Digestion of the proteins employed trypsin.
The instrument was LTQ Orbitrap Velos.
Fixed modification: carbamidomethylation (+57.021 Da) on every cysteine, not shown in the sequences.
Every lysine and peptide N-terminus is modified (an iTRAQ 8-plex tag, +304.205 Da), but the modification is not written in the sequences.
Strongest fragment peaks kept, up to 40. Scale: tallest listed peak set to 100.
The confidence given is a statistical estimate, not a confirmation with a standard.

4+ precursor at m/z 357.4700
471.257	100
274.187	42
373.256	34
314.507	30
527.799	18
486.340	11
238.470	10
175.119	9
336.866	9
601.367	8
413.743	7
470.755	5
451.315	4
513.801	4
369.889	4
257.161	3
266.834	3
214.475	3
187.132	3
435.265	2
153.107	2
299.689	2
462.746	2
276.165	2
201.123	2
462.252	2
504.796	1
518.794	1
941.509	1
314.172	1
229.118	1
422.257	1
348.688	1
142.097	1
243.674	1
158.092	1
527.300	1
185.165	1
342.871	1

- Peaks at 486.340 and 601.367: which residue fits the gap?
  A difference of 115.027 is observed; it matches aspartate (D), residue mass 115.027.

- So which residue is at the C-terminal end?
  Arginine (R).

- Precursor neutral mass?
  By the relation M = (m/z − 1.00728) × 4, M is 1425.851 Da.

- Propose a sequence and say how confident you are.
  RHDLDLVVR [0.90]

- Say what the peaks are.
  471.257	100 [b5^2+]
274.187	42 [y2]
373.256	34 [y3]
314.507	30 [b5^3+]
527.799	18 [b6^2+]
486.340	11 [y4]
238.470	10 [b3^3+]
175.119	9 [y1]
336.866	9 [?]
601.367	8 [y5]
413.743	7 [b4^2+]
470.755	5 [?]
451.315	4 [?]
513.801	4 [?]
369.889	4 [?]
257.161	3 [y2-NH3]
266.834	3 [?]
214.475	3 [?]
187.132	3 [y3^2+]
435.265	2 [?]
153.107	2 [?]
299.689	2 [b2^2+]
462.746	2 [b5-NH3^2+]
276.165	2 [b4^3+]
201.123	2 [DL-CO internal]
462.252	2 [b5-H2O^2+]
504.796	1 [?]
518.794	1 [b6-H2O^2+]
941.509	1 [b5]
314.172	1 [?]
229.118	1 [DL internal]
422.257	1 [?]
348.688	1 [b3-NH3^2+]
142.097	1 [?]
243.674	1 [y4^2+]
158.092	1 [y1-NH3]
527.300	1 [?]
185.165	1 [?]
342.871	1 [?]

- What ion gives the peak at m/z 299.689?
  Ion: b2^2+. m/z: 299.689. Corresponds to the first 2 residues (RH), charge 2+.

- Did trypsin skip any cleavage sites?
  It contains 1, located after R1.

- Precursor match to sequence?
  The theoretical m/z is 357.4663, which gives an error of +10.5 ppm.

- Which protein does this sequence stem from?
  protein-serine/threonine phosphatase (PTTT1_LOCUS48254, A0A8J9SEI8), residues 24 to 32.